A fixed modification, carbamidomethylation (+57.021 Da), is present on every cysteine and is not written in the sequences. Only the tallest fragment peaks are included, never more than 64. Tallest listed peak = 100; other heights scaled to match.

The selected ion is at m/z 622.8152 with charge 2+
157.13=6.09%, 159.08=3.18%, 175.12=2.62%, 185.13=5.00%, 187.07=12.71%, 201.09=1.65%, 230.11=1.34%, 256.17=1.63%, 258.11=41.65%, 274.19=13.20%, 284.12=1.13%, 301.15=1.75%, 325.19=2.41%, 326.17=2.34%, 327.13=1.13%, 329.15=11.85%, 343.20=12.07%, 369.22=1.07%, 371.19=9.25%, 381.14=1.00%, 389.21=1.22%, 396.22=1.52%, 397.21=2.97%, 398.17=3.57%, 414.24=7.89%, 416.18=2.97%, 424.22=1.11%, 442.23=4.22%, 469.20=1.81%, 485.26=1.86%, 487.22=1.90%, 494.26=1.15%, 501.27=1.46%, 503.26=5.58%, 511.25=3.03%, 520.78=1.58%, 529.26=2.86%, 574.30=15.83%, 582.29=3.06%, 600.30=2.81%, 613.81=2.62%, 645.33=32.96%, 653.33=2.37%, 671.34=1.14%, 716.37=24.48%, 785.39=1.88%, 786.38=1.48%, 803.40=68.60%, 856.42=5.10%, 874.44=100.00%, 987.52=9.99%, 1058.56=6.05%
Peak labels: 175.12 (y1), 274.19 (y2), 389.21 (y3), 503.26 (y4), 574.30 (y5), 645.33 (y6), 716.37 (y7), 803.40 (y8), 874.44 (y9), 987.52 (y10), 494.26 (y10++), 1058.56 (y11), 187.07 (b2), 258.11 (b3), 371.19 (b4), 442.23 (b5), 529.26 (b6), 600.30 (b7), 671.34 (b8), 785.39 (y8-H2O), 786.38 (y8-NH3), 485.26 (y10-H2O++), 520.78 (y11-H2O++), 424.22 (b5-H2O), 511.25 (b6-H2O), 582.29 (b7-H2O), 653.33 (b8-H2O), 159.08 (a2), 230.11 (a3), 343.20 (a4), 414.24 (a5), 501.27 (a6), 613.81 (prec-H2O++), 157.13 (AI-CO internal), 185.13 (AI internal), 201.09 (EA internal), 256.17 (AIA internal), 301.15 (ASAA internal), 329.15 (NDV internal)
Proposed peptide: GEAIASAAANDVR
Certainty: 0.99
Calculated mass: 1243.6157 Da
Mass error: +0.1 ppm
Explained intensity: 94%
Bonds covered: 11 of 12
Protein: Malate dehydrogenase (mdh, A0A0D8FV66)
Organism: Ferrimicrobium acidiphilum
Specificity: one end was not made by the enzyme

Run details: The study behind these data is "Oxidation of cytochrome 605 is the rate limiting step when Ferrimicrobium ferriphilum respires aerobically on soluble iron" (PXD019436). This one is from Ferrimicrobium acidiphilum DSM 19497. The sample: strain: DSM 19497; material: cells. Enzyme: trypsin. Setup: Orbitrap Fusion, HCD.